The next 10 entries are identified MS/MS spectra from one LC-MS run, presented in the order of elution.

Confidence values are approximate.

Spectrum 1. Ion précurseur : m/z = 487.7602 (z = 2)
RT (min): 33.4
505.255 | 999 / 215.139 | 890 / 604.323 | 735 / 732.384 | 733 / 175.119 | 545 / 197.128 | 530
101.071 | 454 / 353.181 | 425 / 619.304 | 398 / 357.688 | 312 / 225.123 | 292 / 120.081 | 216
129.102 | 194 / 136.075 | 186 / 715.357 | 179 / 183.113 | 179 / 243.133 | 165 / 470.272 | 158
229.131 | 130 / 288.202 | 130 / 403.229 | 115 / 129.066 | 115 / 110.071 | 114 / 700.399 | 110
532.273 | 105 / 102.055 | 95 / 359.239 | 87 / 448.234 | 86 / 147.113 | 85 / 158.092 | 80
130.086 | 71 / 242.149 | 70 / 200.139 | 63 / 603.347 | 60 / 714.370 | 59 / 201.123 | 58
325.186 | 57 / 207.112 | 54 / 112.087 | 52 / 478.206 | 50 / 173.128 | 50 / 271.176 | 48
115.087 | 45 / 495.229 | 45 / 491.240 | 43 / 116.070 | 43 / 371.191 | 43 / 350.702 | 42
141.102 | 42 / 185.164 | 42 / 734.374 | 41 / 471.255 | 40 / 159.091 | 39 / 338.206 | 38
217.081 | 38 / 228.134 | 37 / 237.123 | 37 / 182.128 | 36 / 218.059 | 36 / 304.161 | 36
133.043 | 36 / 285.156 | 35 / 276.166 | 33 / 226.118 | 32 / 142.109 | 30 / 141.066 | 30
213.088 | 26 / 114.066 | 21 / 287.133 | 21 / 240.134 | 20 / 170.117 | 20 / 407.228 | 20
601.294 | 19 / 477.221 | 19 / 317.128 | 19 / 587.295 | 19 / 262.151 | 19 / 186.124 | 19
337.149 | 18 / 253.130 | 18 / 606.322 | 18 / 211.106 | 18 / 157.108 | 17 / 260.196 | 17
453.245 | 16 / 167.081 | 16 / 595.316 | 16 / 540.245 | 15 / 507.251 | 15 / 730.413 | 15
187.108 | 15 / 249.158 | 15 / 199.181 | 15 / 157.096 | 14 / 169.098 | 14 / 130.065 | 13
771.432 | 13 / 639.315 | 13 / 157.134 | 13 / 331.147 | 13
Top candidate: ELQVGC(cam)IR (0.99)
Explained intensity: 59%
Bond coverage: 6 of 7
Taxon: Homo sapiens
Peaks accounted for: imm. Q at 101.07, a1+ at 102.06, imm. R-NH3 at 112.09, int(VG-CO) at 129.10, imm. C(cam) at 133.04, int(VG) at 157.10, y1-H2O+ at 157.11, y1-NH3+ at 158.09, y1+ at 175.12, int(QV-CO) at 200.14, a2+ at 215.14, int(GC(cam)) at 218.06, b2-H2O+ at 225.12, int(QV) at 228.13, int(LQ) at 242.15, b2+ at 243.13, y4++ at 253.13, y2-NH3+ at 271.18, int(QVG) at 285.16, y2+ at 288.20, int(VGC(cam)) at 317.13, b3-H2O+ at 353.18, b3+ at 371.19, y3+ at 448.23, y4+ at 505.26, y5-NH3+ at 587.30, y5+ at 604.32, y6-NH3+ at 715.36, y6+ at 732.38

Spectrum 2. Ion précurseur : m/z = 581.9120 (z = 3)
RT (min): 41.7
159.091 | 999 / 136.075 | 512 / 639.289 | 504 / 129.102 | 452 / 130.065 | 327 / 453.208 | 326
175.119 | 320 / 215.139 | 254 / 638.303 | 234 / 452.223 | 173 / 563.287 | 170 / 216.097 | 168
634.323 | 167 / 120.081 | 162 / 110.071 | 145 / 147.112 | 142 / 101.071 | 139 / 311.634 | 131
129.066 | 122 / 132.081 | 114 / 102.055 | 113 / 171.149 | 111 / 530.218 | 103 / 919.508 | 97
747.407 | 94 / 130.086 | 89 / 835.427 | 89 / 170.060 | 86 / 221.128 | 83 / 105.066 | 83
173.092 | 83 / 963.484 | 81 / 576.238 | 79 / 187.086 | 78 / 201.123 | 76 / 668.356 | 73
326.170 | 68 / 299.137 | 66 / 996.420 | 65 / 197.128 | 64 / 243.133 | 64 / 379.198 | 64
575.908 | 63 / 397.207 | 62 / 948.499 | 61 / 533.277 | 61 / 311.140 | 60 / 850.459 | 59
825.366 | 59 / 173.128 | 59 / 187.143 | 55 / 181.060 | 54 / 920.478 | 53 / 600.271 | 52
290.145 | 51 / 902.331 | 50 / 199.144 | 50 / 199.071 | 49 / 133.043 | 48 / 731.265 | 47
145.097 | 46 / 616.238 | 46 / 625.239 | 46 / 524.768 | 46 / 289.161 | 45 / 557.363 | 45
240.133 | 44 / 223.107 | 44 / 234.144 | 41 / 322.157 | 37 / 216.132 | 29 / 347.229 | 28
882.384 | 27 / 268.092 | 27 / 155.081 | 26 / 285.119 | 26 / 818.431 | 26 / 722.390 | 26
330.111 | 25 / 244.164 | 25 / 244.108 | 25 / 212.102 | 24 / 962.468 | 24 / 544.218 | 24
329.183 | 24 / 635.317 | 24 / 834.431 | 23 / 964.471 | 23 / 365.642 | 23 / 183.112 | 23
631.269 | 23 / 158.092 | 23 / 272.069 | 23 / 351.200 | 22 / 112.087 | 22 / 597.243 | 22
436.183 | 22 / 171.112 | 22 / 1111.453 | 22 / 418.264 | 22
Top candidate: QC(cam)SKEDGGGWWYN(deam)R (0.99)
Explained intensity: 39%
Bond coverage: 8 of 13
Taxon: Homo sapiens
Peaks accounted for: a1+ at 101.07, imm. E at 102.06, imm. R-NH3 at 112.09, imm. C(cam) at 133.04, imm. Y at 136.08, y1-NH3+ at 158.09, imm. W at 159.09, y1+ at 175.12, b2-NH3+ at 272.07, y2+ at 290.15, y4-NH3++ at 311.63, b6-H2O++ at 365.64, y3-NH3+ at 436.18, y3+ at 453.21, b10-H2O++ at 544.22, precursor-H2O+++ at 575.91, precursor-NH3+++ at 576.24, b5-NH3+ at 616.24, y4+ at 639.29, b6-NH3+ at 731.27, y5+ at 825.37, y6+ at 882.38, b9-NH3+ at 902.33, y8+ at 996.42, y9+ at 1111.45

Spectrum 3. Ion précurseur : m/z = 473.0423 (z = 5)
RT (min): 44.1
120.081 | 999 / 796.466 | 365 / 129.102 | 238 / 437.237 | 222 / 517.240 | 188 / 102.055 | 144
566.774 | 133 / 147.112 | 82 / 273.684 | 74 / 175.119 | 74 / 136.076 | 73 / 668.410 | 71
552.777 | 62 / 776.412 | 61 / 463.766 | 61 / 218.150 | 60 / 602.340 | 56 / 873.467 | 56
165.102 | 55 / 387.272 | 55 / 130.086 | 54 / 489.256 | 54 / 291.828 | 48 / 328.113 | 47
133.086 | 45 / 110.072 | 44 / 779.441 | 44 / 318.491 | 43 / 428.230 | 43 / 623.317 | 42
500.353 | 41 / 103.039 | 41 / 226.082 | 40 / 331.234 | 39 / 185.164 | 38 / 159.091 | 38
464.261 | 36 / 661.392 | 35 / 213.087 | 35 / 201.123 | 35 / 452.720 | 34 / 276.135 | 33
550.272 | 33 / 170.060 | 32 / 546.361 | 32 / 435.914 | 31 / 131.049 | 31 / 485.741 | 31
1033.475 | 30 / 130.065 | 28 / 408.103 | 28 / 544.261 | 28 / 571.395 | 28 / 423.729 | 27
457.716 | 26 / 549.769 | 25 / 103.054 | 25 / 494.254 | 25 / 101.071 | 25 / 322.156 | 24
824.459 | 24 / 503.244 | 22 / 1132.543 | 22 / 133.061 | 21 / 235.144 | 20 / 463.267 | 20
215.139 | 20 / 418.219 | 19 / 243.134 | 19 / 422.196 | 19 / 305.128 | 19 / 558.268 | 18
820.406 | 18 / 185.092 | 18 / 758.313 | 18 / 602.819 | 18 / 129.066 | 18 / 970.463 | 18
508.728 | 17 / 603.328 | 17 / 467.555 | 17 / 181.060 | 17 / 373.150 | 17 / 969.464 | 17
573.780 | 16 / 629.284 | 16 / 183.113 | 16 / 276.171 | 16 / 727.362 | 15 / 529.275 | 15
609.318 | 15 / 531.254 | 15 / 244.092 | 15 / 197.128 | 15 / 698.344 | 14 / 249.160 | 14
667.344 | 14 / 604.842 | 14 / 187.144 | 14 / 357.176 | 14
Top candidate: FKESHFQEVLENPDDSKLAK (0.99)
Explained intensity: 60%
Bond coverage: 14 of 19
Taxon: Homo sapiens
Peaks accounted for: imm. Q at 101.07, imm. E at 102.06, imm. H at 110.07, imm. F at 120.08, y1-H2O+ at 129.10, y1-NH3+ at 130.09, y1+ at 147.11, int(PD-CO) at 185.09, y2-NH3+ at 201.12, int(PD) at 213.09, int(LE-CO) at 215.14, y2+ at 218.15, int(EN-H2O) at 226.08, int(LE) at 243.13, int(EN) at 244.09, y5++ at 273.68, int(FQ) at 276.14, b2+ at 276.17, y8+++ at 291.83, int(PDD) at 328.11, y3+ at 331.23, int(QEV) at 357.18, y8-H2O++ at 428.23, y8++ at 437.24, b7++ at 452.72, y9-NH3++ at 485.74, y9++ at 494.25, b8-NH3++ at 508.73, b8++ at 517.24, y14+++ at 529.28, y5+ at 546.36, y10-H2O++ at 549.77, y10-NH3++ at 550.27, b9++ at 566.77, b10++ at 623.32, y6+ at 661.39, y7+ at 776.41, y8+ at 873.47, b8+ at 1033.48, b9+ at 1132.54

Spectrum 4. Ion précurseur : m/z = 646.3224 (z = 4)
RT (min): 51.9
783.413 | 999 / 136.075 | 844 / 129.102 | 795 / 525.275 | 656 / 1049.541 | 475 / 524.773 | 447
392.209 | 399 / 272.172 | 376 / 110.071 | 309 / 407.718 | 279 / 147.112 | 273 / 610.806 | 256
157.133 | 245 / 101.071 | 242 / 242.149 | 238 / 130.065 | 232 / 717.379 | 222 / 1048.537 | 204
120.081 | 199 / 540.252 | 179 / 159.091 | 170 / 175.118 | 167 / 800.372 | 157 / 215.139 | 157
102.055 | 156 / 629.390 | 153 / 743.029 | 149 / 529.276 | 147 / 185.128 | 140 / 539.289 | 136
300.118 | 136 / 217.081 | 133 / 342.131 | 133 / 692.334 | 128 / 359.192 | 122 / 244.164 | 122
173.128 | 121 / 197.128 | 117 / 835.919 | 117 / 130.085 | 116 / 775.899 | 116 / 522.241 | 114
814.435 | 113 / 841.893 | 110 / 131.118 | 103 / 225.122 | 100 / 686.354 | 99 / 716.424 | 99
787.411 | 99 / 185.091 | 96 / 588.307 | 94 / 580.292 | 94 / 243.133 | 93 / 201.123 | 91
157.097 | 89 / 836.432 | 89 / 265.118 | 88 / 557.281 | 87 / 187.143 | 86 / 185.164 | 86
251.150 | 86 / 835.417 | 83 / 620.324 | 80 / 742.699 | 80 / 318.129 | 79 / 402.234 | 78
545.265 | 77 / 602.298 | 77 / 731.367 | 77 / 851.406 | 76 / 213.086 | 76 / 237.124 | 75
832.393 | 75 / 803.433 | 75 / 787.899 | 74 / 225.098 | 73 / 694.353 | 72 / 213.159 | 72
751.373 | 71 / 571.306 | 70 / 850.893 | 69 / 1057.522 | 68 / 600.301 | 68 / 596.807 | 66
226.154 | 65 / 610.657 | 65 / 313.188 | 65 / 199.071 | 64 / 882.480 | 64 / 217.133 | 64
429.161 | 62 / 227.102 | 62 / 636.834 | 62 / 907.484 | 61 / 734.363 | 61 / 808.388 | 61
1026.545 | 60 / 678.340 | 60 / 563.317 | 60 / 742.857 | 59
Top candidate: KHHLISPEDYYTDTVPFHSAPK (0.99)
Explained intensity: 43%
Bond coverage: 14 of 21
Taxon: Homo sapiens
Peaks accounted for: imm. E at 102.06, imm. H at 110.07, imm. F at 120.08, y1-H2O+ at 129.10, y1-NH3+ at 130.09, imm. Y at 136.08, y1+ at 147.11, y2-H2O+ at 226.15, y2+ at 244.16, int(TDT-H2O) at 300.12, int(TDT) at 318.13, int(PED) at 342.13, y7++ at 392.21, y4+ at 402.23, int(SPED) at 429.16, b9++ at 529.28, y5+ at 539.29, int(PFHSA) at 540.25, y11++ at 600.30, b10-NH3++ at 602.30, b10++ at 610.81, b5+ at 629.39, y6+ at 686.35, b11++ at 692.33, b6+ at 716.42, b12++ at 742.86, y7+ at 783.41, b13++ at 800.37, b14-H2O++ at 841.89, b14++ at 850.89, y8+ at 882.48, b9+ at 1057.52

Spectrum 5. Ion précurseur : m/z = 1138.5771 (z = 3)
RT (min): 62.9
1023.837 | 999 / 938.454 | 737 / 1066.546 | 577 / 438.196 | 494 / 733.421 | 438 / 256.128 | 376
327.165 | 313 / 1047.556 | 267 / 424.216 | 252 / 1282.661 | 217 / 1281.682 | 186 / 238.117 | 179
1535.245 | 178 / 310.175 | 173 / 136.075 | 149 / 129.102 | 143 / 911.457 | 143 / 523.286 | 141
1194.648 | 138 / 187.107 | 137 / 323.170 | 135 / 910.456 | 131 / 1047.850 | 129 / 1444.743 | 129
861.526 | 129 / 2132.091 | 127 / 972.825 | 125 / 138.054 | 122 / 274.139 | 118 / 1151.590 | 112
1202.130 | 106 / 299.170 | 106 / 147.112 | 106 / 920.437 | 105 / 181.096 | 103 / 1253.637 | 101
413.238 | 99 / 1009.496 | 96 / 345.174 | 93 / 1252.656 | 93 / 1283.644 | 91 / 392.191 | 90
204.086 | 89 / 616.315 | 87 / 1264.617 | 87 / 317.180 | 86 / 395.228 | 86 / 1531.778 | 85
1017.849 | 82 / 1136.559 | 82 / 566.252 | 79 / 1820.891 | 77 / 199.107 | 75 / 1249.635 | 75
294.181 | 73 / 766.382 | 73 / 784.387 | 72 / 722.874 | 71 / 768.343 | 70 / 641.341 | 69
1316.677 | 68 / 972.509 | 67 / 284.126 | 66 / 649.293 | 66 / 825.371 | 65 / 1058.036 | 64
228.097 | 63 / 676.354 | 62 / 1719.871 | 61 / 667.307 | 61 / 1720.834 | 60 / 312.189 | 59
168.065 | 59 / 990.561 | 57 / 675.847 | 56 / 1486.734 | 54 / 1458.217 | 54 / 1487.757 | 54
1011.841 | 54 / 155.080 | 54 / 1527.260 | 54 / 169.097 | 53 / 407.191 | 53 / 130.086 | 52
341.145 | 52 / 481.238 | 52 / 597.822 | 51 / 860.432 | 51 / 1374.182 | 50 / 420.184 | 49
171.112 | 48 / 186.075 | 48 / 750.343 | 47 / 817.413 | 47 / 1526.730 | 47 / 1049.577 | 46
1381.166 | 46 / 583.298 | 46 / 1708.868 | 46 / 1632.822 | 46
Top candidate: VSSAPGPADQTTGIPTITSTSYSFGEKPIVNYK (0.99)
Explained intensity: 57%
Bond coverage: 25 of 32
Taxon: Homo sapiens
Peaks accounted for: y1-H2O+ at 129.10, y1-NH3+ at 130.09, imm. Y at 136.08, y1+ at 147.11, int(PG) at 155.08, b2-H2O+ at 169.10, int(GI) at 171.11, int(PT-H2O) at 181.10, b2+ at 187.11, int(PT) at 199.11, b3-H2O+ at 256.13, b3+ at 274.14, int(IPT-H2O) at 294.18, y2+ at 310.18, int(IPT) at 312.19, a4+ at 317.18, int(APGP) at 323.17, b4-H2O+ at 327.17, int(GPAD) at 341.15, b4+ at 345.17, y3-NH3+ at 407.19, int(PTIT) at 413.24, y3+ at 424.22, int(PGPAD) at 438.20, b6-H2O+ at 481.24, y4+ at 523.29, int(PGPADQ) at 566.25, y10++ at 597.82, y11++ at 641.34, y12++ at 722.87, y6+ at 733.42, y13++ at 766.38, y15++ at 860.43, y7+ at 861.53, y8+ at 990.56, y18-NH3++ at 1009.50, y19-NH3++ at 1058.04, y19++ at 1066.55, y21++ at 1151.59, y10+ at 1194.65, y22++ at 1202.13, y23++ at 1252.66, b14-H2O+ at 1264.62, y11+ at 1281.68, y24++ at 1316.68, y25++ at 1374.18, b28-NH3++ at 1381.17, y12+ at 1444.74, y27++ at 1458.22, y28++ at 1486.73, y13+ at 1531.78, y29++ at 1535.25, y14+ at 1632.82, y15+ at 1719.87, y16+ at 1820.89, y19+ at 2132.09

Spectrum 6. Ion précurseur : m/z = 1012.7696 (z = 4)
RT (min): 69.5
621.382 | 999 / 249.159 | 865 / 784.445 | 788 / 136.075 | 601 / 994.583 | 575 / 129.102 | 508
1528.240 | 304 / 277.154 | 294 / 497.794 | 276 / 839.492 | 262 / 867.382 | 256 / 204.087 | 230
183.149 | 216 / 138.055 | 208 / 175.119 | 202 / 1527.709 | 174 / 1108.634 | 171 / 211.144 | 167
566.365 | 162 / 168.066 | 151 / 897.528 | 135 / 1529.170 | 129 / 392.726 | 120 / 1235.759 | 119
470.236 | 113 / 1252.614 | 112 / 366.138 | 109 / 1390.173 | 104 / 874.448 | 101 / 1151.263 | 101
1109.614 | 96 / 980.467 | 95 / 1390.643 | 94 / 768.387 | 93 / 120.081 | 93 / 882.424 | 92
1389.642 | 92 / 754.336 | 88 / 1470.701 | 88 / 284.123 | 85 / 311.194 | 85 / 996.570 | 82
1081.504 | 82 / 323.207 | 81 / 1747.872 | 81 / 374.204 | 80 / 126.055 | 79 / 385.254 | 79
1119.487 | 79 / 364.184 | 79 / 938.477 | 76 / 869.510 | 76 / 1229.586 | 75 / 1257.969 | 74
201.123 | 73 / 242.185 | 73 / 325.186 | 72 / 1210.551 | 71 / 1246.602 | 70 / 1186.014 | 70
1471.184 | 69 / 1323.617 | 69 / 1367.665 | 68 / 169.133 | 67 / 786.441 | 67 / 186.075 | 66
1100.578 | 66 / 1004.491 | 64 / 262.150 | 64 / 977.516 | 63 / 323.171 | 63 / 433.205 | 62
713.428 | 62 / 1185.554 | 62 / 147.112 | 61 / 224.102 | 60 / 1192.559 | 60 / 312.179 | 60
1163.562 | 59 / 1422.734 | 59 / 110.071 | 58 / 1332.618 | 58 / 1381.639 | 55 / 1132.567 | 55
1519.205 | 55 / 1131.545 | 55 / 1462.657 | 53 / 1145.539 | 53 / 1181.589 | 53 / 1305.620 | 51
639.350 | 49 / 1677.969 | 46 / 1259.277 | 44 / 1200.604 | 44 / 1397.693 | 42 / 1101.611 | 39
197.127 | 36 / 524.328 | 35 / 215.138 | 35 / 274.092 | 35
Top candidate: YISSFGYWDPVKLSEGETIKPVENAENPIYPVIHR (0.90)
Explained intensity: 52%
Bond coverage: 13 of 34
Taxon: Homo sapiens
Peaks accounted for: imm. H at 110.07, imm. F at 120.08, imm. Y at 136.08, int(PV-CO) at 169.13, y1+ at 175.12, int(PI-CO) at 183.15, int(PV) at 197.13, int(IS) at 201.12, int(PI) at 211.14, int(TI) at 215.14, int(KL) at 242.19, a2+ at 249.16, y6+++ at 262.15, b2+ at 277.15, y5++ at 311.19, y2+ at 312.18, int(NPI) at 325.19, b3+ at 364.18, int(PIY) at 374.20, y6++ at 392.73, b4-H2O+ at 433.21, y8++ at 497.79, y4+ at 524.33, y5+ at 621.38, y6+ at 784.45, y15++ at 874.45, y7+ at 897.53, y8+ at 994.58, y9+ at 1108.63, b9+ at 1119.49, y33+++ at 1257.97, b25-NH3++ at 1397.69, y12+ at 1422.73, b26++ at 1470.70, b27-NH3++ at 1519.21

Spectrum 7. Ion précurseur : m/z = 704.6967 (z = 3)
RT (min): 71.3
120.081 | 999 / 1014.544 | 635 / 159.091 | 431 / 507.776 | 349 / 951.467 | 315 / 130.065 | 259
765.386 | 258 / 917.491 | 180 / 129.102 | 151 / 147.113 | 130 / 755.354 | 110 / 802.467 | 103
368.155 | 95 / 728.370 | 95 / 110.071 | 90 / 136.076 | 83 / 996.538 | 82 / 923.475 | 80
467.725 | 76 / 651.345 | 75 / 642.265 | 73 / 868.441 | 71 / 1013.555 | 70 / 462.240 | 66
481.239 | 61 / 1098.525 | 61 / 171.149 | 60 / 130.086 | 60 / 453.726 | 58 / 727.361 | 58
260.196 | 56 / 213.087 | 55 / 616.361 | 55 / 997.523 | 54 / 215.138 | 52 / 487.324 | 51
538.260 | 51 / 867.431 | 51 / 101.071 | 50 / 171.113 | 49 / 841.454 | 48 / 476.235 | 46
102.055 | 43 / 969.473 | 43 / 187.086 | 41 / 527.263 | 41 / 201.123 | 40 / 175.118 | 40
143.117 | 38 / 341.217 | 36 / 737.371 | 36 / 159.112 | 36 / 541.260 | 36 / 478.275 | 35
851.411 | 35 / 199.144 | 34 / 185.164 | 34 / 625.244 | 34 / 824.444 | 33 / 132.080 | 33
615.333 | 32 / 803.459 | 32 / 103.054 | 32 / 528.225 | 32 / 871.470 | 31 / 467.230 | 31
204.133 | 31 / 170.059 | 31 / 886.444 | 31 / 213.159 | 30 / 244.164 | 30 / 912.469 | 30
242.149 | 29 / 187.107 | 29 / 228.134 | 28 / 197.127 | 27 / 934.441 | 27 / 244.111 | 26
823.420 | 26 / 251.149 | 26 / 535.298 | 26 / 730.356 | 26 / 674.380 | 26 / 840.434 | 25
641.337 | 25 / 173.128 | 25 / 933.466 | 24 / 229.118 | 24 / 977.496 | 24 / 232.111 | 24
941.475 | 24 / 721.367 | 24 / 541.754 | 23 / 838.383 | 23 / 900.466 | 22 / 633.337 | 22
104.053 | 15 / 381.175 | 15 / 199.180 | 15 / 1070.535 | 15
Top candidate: TEHLGLNWFPN(deam)SVENILK (0.99)
Explained intensity: 68%
Bond coverage: 13 of 17
Taxon: Homo sapiens
Peaks accounted for: imm. E at 102.06, imm. H at 110.07, imm. F at 120.08, y1-H2O+ at 129.10, y1-NH3+ at 130.09, int(LG-CO) at 143.12, y1+ at 147.11, imm. W at 159.09, int(SV-CO) at 159.11, int(LG) at 171.11, int(SV) at 187.11, int(VE-CO) at 201.12, b2-H2O+ at 213.09, int(LN) at 228.13, int(VE) at 229.12, y4++ at 244.16, int(HL) at 251.15, y2+ at 260.20, int(NIL) at 341.22, b3+ at 368.16, b8-H2O++ at 467.23, b8-NH3++ at 467.73, b8++ at 476.24, b4+ at 481.24, y4+ at 487.32, y9++ at 507.78, int(PN(deam)SVE) at 528.23, b5+ at 538.26, b9-NH3++ at 541.26, y5+ at 616.36, b6-H2O+ at 633.34, b6+ at 651.35, b7+ at 765.39, y7+ at 802.47, y8-NH3+ at 900.47, y8+ at 917.49, a8+ at 923.48, b8-NH3+ at 934.44, b8+ at 951.47, y9-H2O+ at 996.54, y9-NH3+ at 997.52, y9+ at 1014.54, a9+ at 1070.54, b9+ at 1098.53

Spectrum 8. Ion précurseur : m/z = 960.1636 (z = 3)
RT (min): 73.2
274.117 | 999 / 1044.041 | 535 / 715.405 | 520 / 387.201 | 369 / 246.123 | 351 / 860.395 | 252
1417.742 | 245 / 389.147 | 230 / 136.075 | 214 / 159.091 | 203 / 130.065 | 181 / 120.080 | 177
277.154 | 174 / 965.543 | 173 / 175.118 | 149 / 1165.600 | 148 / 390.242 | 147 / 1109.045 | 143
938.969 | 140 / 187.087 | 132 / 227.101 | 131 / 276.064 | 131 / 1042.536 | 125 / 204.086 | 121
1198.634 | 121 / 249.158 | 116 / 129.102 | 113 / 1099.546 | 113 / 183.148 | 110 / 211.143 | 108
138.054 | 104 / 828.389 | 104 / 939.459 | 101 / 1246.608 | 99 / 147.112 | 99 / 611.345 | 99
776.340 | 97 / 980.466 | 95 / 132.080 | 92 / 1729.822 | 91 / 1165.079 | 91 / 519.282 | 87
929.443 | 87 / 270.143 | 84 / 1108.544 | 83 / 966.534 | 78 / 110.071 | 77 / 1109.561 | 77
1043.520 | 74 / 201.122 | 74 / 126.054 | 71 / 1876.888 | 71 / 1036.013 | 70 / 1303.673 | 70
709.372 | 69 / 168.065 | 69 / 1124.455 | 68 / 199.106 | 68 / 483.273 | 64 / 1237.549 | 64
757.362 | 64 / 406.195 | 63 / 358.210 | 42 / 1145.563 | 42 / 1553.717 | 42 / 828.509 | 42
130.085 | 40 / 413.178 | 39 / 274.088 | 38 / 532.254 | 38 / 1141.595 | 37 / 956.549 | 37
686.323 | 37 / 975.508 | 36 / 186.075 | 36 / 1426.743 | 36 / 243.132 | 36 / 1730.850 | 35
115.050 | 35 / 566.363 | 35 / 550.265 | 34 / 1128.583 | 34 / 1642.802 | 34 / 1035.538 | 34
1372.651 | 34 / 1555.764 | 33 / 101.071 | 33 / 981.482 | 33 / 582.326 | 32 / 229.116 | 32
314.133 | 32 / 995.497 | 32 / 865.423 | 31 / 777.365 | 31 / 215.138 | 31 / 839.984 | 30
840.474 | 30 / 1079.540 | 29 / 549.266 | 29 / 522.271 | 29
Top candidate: SWLYLEPIFSSEDINQQLPVESKR (0.99)
Explained intensity: 56%
Bond coverage: 17 of 23
Taxon: Homo sapiens
Peaks accounted for: imm. Q at 101.07, imm. F at 120.08, imm. Y at 136.08, imm. W at 159.09, y1+ at 175.12, int(PI-CO) at 183.15, int(EP-CO) at 199.11, int(DI-CO) at 201.12, int(PI) at 211.14, int(LE-CO) at 215.14, int(EP) at 227.10, int(DI) at 229.12, int(LE) at 243.13, a2+ at 246.12, int(LY-CO) at 249.16, b2+ at 274.12, int(LY) at 277.15, y6++ at 358.21, b3+ at 387.20, y3+ at 390.24, int(YLE) at 406.20, y4+ at 519.28, a4+ at 522.27, b4-H2O+ at 532.25, b4+ at 550.27, y6+ at 715.41, y7+ at 828.51, y15++ at 865.42, y16++ at 938.97, y8+ at 956.55, y17++ at 995.50, y18-NH3++ at 1035.54, y18++ at 1044.04, y19-H2O++ at 1099.55, y19++ at 1108.54, y19++ isotope at 1109.05, y20++ at 1165.08, y10+ at 1198.63, y21++ at 1246.61, y12+ at 1426.74, y14+ at 1642.80

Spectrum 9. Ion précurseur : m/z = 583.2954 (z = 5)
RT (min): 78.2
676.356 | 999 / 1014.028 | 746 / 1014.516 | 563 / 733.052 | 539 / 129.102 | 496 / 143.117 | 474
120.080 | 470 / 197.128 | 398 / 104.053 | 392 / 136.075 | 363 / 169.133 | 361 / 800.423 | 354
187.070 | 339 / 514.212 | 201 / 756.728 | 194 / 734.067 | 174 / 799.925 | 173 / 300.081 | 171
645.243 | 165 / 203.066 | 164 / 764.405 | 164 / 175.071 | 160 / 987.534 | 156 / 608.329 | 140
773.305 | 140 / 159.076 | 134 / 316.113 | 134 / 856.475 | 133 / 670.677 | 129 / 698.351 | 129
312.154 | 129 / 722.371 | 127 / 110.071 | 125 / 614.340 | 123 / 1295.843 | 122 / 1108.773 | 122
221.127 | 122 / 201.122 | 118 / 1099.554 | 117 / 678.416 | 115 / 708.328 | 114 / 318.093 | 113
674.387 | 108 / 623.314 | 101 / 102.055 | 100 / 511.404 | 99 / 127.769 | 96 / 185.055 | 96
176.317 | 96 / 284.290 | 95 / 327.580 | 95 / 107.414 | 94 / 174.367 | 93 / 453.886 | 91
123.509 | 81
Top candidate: DSDPVMAGIGEEIAHFQKELEELKAR (0.90)
Explained intensity: 62%
Bond coverage: 12 of 25
Taxon: Homo sapiens
Peaks accounted for: imm. E at 102.06, imm. M at 104.05, imm. H at 110.07, imm. F at 120.08, int(GE-CO) at 159.08, int(PV-CO) at 169.13, a2+ at 175.07, b2-H2O+ at 185.06, int(GE) at 187.07, int(PV) at 197.13, b2+ at 203.07, b3-H2O+ at 300.08, int(DPV) at 312.15, int(GEE) at 316.11, b3+ at 318.09, b5+ at 514.21, y15+++ at 614.34, b6+ at 645.24, y17+++ at 676.36, y19+++ at 733.05, y20+++ at 756.73, y12++ at 764.41, b8+ at 773.31, y13++ at 799.93, y21+++ at 800.42, y14++ at 856.48, y8+ at 987.53, y17++ at 1014.03

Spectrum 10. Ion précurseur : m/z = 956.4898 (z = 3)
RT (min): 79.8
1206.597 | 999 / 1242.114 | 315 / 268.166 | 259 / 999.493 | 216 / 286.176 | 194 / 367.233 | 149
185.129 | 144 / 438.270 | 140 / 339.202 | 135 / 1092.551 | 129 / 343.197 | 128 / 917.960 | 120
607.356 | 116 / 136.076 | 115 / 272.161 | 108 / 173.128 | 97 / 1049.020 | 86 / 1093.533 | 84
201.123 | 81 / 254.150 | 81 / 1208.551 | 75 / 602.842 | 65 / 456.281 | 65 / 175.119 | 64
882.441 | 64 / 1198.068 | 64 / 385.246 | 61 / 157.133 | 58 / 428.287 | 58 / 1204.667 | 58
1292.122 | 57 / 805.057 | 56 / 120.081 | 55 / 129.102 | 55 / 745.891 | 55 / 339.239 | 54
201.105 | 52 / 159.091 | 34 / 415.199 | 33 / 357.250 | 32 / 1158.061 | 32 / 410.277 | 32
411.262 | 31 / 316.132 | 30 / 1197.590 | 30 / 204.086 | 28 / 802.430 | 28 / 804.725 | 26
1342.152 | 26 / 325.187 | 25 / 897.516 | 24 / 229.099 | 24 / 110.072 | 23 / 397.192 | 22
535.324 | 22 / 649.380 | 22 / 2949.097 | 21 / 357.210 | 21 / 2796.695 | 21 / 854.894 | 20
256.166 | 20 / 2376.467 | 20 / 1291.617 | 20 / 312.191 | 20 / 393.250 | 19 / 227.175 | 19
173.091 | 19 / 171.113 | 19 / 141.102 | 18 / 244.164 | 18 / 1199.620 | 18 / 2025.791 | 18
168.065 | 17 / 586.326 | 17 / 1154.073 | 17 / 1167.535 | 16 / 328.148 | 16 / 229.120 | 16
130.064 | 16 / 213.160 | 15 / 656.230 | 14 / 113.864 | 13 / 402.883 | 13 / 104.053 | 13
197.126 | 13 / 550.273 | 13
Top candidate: LATVAPMSVYAC(cam)LGNDAAAIRDAFLTR (0.99)
Explained intensity: 79%
Bond coverage: 15 of 26
Taxon: Homo sapiens
Peaks accounted for: imm. M at 104.05, imm. F at 120.08, imm. Y at 136.08, a2+ at 157.13, int(VA) at 171.11, int(AT) at 173.09, int(TV-CO) at 173.13, y1+ at 175.12, b2+ at 185.13, int(PM-CO) at 201.11, int(TV) at 201.12, int(PM) at 229.10, int(ATV-H2O) at 254.15, int(AAI) at 256.17, b3-H2O+ at 268.17, int(ATV) at 272.16, b3+ at 286.18, int(PMS) at 316.13, int(ATVA) at 343.20, a4+ at 357.25, b4-H2O+ at 367.23, b4+ at 385.25, int(PMSV) at 415.20, a5+ at 428.29, b5-H2O+ at 438.27, b5+ at 456.28, b6-H2O+ at 535.32, y11++ at 602.84, y5+ at 607.36, y14++ at 745.89, y15++ at 802.43, y16++ at 882.44, y17++ at 917.96, y18++ at 999.49, y19++ at 1049.02, y20++ at 1092.55, y21++ at 1158.06, y22-H2O++ at 1197.59, y22-NH3++ at 1198.07, y11+ at 1204.67, y22++ at 1206.60, y23++ at 1242.11, y25++ at 1342.15

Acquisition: Organism: Homo sapiens. Sample conditions: material: ejaculated spermatozoa. Peptides were generated by digestion with trypsin. Precursor fragmentation: HCD.